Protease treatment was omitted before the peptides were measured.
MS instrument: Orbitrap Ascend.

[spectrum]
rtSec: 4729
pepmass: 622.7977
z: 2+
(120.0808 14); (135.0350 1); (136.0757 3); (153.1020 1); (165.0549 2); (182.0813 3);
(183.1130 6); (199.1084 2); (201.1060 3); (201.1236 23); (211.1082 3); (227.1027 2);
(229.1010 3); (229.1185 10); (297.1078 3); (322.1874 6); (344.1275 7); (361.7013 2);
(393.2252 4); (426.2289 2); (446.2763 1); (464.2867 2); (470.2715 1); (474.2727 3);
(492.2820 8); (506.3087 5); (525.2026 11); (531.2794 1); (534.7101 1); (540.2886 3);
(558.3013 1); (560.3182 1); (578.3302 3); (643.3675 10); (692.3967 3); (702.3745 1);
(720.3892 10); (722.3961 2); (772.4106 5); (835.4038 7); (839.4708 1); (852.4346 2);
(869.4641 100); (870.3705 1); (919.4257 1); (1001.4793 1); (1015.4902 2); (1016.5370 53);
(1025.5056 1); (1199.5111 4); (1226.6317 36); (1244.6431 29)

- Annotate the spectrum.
  y1 +Y: 182.08
y2 +D: 297.11
y4 +PM: 525.20
y8: 919.43
b2 +EV: 229.12
b7: 720.39
b2-H2O: 211.11
b7-H2O: 702.37
a2: 201.12
a7: 692.40
Y immonium: 136.08

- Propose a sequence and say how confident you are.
  EVPPPTVPMDY
ID confidence: very high, 99%
Close rivals: nothing close
Probable co-eluting peptide: EVFPEHLARF (2+), giving y2 322.19, y3 393.23, y4 506.31, y5 643.37, y6 772.41, y7 869.46, y8 1016.54